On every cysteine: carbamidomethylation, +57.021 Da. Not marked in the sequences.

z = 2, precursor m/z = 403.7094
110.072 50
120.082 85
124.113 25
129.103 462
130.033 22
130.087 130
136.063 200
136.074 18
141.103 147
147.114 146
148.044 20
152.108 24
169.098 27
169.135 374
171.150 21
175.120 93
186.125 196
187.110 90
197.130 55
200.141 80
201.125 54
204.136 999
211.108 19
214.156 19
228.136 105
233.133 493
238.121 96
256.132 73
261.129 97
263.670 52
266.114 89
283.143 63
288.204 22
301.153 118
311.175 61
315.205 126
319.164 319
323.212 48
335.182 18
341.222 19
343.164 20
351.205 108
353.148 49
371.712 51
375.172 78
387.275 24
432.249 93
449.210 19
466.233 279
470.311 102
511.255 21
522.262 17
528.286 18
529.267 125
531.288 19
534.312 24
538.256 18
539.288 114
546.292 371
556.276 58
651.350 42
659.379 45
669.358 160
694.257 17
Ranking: {"M[Oxidation]INIDGK": 0.99}
Elemental formula: C33H59N9O12S
Calculated mass: 805.4004 Da
Matched intensity: 61%
Neutral mass: 805.404 Da
Marked peaks:
110.072 50 unknown
120.082 85 unknown
124.113 25 unknown
129.103 462 y1-H2O
130.033 22 unknown
130.087 130 y1-NH3
136.063 200 unknown
136.074 18 unknown
141.103 147 unknown
147.114 146 y1
148.044 20 unknown
152.108 24 unknown
169.098 27 unknown
169.135 374 unknown
171.150 21 unknown
175.120 93 unknown
186.125 196 y2-H2O
187.110 90 y2-NH3
197.130 55 b2-CH4SO
200.141 80 int(IN-CO)
201.125 54 unknown
204.136 999 y2
211.108 19 unknown
214.156 19 unknown
228.136 105 int(IN)
233.133 493 a2
238.121 96 unknown
256.132 73 unknown
261.129 97 b2
263.670 52 unknown
266.114 89 unknown
283.143 63 unknown
288.204 22 unknown
301.153 118 y3-H2O
311.175 61 b3-CH4SO
315.205 126 unknown
319.164 319 y3
323.212 48 unknown
335.182 18 unknown
341.222 19 int(INI)
343.164 20 int(NID)
351.205 108 unknown
353.148 49 unknown
371.712 51 prec-CH4SO 2+
375.172 78 b3
387.275 24 unknown
432.249 93 y4
449.210 19 unknown
466.233 279 unknown
470.311 102 unknown
511.255 21 unknown
522.262 17 unknown
528.286 18 y5-H2O
529.267 125 y5-NH3
531.288 19 unknown
534.312 24 unknown
538.256 18 unknown
539.288 114 b5-CH4SO
546.292 371 y5
556.276 58 unknown
651.350 42 unknown
659.379 45 y6
669.358 160 unknown
694.257 17 unknown

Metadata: Organism: Homo sapiens. The digestion used trypsin. The experiment used HCD for fragmentation.